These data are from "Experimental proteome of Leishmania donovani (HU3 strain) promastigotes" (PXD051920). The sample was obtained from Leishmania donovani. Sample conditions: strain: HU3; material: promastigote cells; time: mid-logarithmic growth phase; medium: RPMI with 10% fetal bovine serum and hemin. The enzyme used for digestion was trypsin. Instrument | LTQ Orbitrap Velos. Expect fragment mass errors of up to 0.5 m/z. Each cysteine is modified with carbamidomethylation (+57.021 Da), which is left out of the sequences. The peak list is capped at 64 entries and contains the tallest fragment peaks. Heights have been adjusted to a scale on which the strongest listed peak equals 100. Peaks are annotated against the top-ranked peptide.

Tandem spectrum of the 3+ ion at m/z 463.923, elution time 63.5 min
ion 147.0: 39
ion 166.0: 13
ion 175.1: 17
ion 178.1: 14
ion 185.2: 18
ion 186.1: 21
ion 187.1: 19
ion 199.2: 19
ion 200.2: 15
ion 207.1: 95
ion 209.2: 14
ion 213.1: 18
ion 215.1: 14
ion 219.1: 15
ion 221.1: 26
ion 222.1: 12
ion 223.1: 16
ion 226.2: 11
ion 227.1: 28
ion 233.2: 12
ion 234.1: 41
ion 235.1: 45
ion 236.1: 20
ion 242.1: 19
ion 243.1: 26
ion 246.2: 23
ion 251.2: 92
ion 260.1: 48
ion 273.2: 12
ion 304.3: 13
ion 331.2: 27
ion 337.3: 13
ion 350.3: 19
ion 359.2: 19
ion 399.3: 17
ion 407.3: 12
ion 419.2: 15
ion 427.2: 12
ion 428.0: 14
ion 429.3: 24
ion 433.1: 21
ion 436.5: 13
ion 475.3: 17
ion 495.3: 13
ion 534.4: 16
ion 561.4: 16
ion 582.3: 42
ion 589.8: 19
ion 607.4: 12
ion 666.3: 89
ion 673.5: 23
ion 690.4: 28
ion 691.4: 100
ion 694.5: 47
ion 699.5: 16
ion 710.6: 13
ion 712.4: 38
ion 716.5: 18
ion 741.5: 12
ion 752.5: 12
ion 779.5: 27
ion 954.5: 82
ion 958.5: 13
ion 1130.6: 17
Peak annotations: 147.0 = y(1) | 260.1 = y(2) | 331.2 = y(3) | 607.4 = y(5) | 304.3 = y(5)++ | 694.5 = y(6) | 429.3 = y(7)++ | 954.5 = y(8) | 251.2 = b(2) | 436.5 = b(4) | 1130.6 = b(10) | 242.1 = y(2)-H2O | 243.1 = y(2)-NH3 | 419.2 = b(4)-NH3 | 223.1 = a(2) | 233.2 = b(2)-H2O or b(6)+++
Best candidate: IHGKPYSFEAIK (0.95)
Chemical formula: C66H100N16O17
Calculated mass: 1388.7452 Da
Share of listed intensity explained: 30%
Bonds covered: 8 of 11
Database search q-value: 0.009
Measured neutral mass: 1388.747 Da
Residues the ladder does not order: I1-H2, G3-K4, F8-E9